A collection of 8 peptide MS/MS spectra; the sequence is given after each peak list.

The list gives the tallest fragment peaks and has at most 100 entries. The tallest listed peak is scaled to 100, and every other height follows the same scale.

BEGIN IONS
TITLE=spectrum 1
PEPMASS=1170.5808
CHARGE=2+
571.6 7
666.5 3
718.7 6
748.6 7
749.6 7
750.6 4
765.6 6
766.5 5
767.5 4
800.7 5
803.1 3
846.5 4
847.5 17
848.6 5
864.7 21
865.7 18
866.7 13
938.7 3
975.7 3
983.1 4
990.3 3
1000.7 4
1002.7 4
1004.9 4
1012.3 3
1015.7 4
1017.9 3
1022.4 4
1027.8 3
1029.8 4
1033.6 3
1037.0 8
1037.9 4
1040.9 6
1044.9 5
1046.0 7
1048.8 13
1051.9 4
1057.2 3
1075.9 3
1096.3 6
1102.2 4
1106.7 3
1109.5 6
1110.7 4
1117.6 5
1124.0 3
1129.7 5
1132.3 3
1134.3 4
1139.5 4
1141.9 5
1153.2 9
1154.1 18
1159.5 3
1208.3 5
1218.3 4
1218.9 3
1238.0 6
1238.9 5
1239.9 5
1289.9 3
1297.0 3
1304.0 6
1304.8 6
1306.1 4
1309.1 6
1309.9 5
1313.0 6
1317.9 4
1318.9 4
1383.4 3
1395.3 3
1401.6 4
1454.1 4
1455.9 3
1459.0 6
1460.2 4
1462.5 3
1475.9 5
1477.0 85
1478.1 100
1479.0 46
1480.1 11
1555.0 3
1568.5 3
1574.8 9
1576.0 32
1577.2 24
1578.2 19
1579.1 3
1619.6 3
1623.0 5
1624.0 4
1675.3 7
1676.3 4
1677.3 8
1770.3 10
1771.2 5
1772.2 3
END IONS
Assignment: NGAM(ox)EFVVPAADASVFFPIDVK
Confidence in the match: high, 99%
Backbone bonds with an ion: 8 of 21 | Order not fixed by the main ion series: N1-F6, P9-A11, D12-A13, S14-V15, P18-K22
Assigned peaks: [(571.6, "y5"), (666.5, "b6"), (718.7, "y6"), (748.6, "b7-NH3"), (765.6, "b7"), (847.5, "b8-NH3"), (864.7, "b8"), (865.7, "y7"), (1015.7, "b10-NH3"), (1051.9, "y9"), (1238.0, "y11"), (1238.9, "y11 iso1"), (1289.9, "b13"), (1475.9, "b15"), (1477.0, "y14"), (1576.0, "y15"), (1577.2, "y15 iso1"), (1623.0, "b16"), (1624.0, "b16 iso1")]

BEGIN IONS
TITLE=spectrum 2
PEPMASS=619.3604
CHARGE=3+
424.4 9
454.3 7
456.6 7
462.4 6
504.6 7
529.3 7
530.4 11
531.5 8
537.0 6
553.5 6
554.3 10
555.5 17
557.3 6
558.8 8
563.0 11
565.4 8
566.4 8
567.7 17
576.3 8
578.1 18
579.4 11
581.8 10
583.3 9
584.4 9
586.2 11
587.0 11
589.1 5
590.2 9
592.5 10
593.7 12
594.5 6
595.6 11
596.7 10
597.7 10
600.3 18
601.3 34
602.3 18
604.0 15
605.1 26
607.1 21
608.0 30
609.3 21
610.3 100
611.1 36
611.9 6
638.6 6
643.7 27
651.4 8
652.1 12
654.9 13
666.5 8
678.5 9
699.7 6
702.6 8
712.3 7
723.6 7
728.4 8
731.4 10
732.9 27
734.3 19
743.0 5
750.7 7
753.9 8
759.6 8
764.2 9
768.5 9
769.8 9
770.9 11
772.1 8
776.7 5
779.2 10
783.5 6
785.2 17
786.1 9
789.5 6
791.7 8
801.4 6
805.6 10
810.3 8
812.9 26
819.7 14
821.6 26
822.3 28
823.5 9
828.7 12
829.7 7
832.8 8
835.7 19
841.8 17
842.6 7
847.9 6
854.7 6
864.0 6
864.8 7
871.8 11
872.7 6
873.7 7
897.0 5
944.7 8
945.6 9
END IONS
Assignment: TIAAVVFPIAETLNQIR
Confidence in the match: fairly high, 90%
Backbone bonds with an ion: 6 of 16 | Organism: Selaginella moellendorffii | Order not fixed by the main ion series: T1-I2, A3-V6, P8-I9, A10-L13, N14-Q15, I16-R17
Assigned peaks: [(530.4, "y4"), (555.5, "b6"), (578.1, "y10++"), (702.6, "b7"), (785.2, "b15++"), (821.6, "y15++"), (944.7, "y8")]

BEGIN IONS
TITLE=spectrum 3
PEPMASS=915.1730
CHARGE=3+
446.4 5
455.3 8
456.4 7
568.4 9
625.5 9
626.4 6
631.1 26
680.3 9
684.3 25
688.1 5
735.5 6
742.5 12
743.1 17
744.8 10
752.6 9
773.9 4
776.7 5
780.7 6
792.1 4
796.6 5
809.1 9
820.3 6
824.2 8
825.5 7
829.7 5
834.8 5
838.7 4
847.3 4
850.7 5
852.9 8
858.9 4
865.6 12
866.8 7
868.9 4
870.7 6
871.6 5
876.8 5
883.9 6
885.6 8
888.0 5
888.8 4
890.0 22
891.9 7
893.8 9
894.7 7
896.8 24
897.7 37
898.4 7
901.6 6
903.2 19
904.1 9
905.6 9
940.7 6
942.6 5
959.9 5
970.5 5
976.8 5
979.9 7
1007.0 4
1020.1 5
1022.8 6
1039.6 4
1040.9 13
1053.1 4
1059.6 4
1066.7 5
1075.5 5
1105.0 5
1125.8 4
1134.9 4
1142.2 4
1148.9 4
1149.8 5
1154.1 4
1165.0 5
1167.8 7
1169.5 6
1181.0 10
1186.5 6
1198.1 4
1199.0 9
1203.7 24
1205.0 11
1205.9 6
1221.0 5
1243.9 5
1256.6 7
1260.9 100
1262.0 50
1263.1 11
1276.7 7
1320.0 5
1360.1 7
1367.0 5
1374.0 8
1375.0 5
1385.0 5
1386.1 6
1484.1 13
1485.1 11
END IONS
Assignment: TLASAGAEILLGTWVPALNIFETSLR
Confidence in the match: fairly high, 90%
Backbone bonds with an ion: 8 of 25 | Organism: Selaginella moellendorffii | Order not fixed by the main ion series: T1-S4, A5-L11, P16-N19, F21-R26
Assigned peaks: [(631.1, "y11++"), (684.3, "b14-H2O++"), (742.5, "b15++"), (752.6, "y6"), (796.6, "b9-H2O"), (824.2, "y14++"), (852.9, "y15++"), (865.6, "y7"), (1040.9, "b11"), (1186.5, "y22++"), (1199.0, "b13"), (1260.9, "y11"), (1262.0, "y11 iso1"), (1385.0, "b14"), (1386.1, "b14 iso1"), (1484.1, "b15"), (1485.1, "b15 iso1")]

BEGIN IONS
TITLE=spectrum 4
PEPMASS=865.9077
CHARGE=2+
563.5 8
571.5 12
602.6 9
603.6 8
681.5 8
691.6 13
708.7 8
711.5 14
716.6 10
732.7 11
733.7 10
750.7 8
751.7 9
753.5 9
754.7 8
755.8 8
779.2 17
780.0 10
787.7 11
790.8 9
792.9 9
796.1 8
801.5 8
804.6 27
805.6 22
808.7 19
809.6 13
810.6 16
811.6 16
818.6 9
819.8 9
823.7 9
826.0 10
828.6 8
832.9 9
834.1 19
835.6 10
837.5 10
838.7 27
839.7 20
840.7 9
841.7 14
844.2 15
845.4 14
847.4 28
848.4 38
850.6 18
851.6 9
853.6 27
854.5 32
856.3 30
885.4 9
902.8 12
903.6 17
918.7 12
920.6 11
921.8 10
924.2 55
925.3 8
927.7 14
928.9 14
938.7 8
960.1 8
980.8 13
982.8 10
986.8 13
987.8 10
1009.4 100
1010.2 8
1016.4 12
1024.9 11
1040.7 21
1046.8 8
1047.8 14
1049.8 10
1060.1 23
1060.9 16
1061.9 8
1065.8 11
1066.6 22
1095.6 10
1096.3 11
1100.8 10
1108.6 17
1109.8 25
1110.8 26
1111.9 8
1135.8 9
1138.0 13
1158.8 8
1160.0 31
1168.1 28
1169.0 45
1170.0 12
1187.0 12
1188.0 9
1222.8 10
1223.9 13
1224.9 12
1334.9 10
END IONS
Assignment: DALFM(ox)AYVIQDGESR
Confidence in the match: fairly high, 90%
Backbone bonds with an ion: 5 of 14 | Organism: Selaginella moellendorffii | Order not fixed by the main ion series: D1-A6, D11-R15
Assigned peaks: [(563.5, "y5"), (691.6, "y6"), (804.6, "y7"), (828.6, "b7"), (903.6, "y8"), (927.7, "b8"), (1040.7, "b9"), (1066.6, "y9")]

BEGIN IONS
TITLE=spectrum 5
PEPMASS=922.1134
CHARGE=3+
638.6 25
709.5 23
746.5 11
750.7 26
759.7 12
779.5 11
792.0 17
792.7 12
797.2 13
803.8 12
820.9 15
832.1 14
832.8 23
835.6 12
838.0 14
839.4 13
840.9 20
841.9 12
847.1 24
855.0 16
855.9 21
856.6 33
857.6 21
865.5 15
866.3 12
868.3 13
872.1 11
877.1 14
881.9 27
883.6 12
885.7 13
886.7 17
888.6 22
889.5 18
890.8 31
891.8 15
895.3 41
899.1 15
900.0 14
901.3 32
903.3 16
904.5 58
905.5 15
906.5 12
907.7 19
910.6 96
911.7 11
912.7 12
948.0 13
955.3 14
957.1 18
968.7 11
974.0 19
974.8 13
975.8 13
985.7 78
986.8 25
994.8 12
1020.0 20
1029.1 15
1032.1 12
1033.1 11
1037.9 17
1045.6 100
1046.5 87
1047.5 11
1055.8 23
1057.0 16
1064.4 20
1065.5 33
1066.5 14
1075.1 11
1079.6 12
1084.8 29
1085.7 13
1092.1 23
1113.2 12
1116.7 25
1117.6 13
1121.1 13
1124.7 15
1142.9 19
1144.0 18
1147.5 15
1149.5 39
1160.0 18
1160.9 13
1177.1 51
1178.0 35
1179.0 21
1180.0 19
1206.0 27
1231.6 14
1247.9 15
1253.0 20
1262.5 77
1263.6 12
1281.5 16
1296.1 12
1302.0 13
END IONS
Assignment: QILIDAVVHAVNEDYVEM(ox)ANDFSR
Confidence in the match: high, 99%
Backbone bonds with an ion: 12 of 23 | Order not fixed by the main ion series: Q1-I2, D5-V8, A10-V11, N12-D14, N20-R24
Assigned peaks: [(638.6, "y5"), (709.5, "y6"), (759.7, "b14++"), (803.8, "y13++"), (856.6, "y7"), (857.6, "y7 iso1"), (888.6, "y15++"), (890.8, "b16++"), (955.3, "b17++"), (957.1, "y16++"), (985.7, "y8"), (986.8, "y8 iso1"), (1064.4, "b19++"), (1084.8, "y9"), (1085.7, "y9 iso1"), (1149.5, "y20++"), (1206.0, "y21++"), (1262.5, "y22++")]

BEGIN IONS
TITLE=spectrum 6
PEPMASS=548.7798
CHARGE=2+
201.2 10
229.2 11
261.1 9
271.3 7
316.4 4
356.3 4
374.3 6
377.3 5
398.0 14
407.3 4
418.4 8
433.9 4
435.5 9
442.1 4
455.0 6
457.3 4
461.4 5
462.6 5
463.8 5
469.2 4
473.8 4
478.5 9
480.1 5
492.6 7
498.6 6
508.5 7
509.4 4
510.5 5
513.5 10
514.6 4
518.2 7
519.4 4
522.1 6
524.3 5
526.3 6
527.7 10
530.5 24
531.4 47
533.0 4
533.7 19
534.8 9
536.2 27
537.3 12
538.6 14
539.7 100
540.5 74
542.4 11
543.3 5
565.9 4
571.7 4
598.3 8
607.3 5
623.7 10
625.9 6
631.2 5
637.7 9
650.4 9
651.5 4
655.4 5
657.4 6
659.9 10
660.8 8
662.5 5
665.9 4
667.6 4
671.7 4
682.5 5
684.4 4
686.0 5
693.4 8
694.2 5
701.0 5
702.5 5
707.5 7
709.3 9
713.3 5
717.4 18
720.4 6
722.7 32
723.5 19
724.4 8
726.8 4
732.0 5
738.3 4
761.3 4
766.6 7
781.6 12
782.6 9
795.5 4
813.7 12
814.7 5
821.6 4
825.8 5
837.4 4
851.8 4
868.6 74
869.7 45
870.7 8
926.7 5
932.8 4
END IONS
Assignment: DLSGSFLTEK
Confidence in the match: high, 98%
Backbone bonds with an ion: 6 of 9 | Organism: Selaginella moellendorffii | Order not fixed by the main ion series: D1-L2, G4-S5, E9-K10
Assigned peaks: [(201.2, "a2"), (229.2, "b2"), (316.4, "b3"), (377.3, "y3"), (539.7, "p-H2O++"), (607.3, "b6"), (637.7, "y5"), (702.5, "b7-H2O"), (707.5, "y6-NH3"), (720.4, "b7"), (781.6, "y7"), (821.6, "b8"), (868.6, "y8"), (869.7, "y8 iso1")]

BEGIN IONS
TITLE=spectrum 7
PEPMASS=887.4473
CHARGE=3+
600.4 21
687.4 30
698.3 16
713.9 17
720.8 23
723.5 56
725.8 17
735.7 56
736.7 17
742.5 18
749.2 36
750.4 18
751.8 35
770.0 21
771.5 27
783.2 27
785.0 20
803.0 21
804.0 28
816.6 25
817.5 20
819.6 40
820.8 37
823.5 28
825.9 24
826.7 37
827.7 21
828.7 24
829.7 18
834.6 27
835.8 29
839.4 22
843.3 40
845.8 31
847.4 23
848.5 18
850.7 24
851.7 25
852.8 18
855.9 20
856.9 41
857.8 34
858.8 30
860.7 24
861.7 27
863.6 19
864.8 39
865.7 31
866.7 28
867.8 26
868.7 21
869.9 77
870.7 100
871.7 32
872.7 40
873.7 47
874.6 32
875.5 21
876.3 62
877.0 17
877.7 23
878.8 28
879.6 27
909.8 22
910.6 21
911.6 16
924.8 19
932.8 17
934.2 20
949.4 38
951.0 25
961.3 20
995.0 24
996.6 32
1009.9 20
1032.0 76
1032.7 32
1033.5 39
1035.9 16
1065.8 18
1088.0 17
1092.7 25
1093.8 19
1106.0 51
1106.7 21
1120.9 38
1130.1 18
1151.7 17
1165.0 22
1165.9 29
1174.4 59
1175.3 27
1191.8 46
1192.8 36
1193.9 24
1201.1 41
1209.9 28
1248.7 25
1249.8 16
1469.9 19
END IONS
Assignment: SVQHFAAEHIAPHAATIDATNSFPK
Confidence in the match: fairly high, 90%
Backbone bonds with an ion: 6 of 24 | Order not fixed by the main ion series: S1-F5, A6-E8, H9-I10, P12-A14, A15-D18, A19-K25
Assigned peaks: [(735.7, "y14++"), (749.2, "b14++"), (861.7, "y8-H2O"), (870.7, "b8"), (871.7, "b8 iso1"), (949.4, "b18++"), (1032.0, "y20++"), (1120.9, "b10"), (1165.0, "y11 or y22-H2O++"), (1191.8, "b11"), (1192.8, "b11 iso1"), (1469.9, "y14")]

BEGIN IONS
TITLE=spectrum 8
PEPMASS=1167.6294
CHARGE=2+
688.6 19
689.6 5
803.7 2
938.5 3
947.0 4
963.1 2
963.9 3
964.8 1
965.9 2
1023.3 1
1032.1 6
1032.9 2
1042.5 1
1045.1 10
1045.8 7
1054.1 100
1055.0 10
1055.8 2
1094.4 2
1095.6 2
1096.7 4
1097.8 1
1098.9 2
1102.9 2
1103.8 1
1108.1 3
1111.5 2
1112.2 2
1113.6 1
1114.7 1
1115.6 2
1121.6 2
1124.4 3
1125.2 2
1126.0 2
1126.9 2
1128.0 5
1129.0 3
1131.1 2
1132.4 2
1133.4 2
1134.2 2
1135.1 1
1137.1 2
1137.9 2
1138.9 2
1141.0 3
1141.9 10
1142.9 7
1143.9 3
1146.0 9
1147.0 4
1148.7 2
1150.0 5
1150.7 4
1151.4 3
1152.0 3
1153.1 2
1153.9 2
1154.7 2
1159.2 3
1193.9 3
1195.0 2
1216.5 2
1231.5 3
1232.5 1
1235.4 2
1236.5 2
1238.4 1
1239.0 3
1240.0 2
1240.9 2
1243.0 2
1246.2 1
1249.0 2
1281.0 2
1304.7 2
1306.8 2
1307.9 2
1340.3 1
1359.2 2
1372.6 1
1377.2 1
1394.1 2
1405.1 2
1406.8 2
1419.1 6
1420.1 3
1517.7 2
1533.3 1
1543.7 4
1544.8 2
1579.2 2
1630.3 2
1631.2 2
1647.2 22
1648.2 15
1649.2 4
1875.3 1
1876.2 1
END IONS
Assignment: IDLTPAQNALRPLQDAANSVAR
Confidence in the match: fairly high, 90%
Backbone bonds with an ion: 4 of 21 | Organism: Selaginella moellendorffii | Order not fixed by the main ion series: D2-T4, P5-R11, P12-D15, A16-R22
Assigned peaks: [(688.6, "y7"), (689.6, "y7 iso1"), (947.0, "y18++"), (1111.5, "y21++"), (1141.9, "y11"), (1142.9, "y11 iso1"), (1193.9, "b11"), (1195.0, "b11 iso1"), (1281.0, "y12-NH3"), (1394.1, "y13-NH3"), (1647.2, "b15"), (1648.2, "b15 iso1")]

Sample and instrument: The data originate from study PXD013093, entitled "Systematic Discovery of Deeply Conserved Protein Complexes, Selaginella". The sample analysed here came from Selaginella moellendorffii. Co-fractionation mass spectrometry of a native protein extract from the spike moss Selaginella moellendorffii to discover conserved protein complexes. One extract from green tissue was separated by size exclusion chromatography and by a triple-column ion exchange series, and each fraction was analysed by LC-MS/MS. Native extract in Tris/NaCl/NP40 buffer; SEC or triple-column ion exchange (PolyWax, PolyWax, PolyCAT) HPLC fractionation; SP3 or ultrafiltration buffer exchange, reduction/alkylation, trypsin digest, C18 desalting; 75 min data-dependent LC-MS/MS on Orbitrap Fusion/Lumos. Protein digestion was performed with trypsin. Note that the instrument was Orbitrap Fusion Lumos. Expect fragment mass errors of up to 0.5 m/z.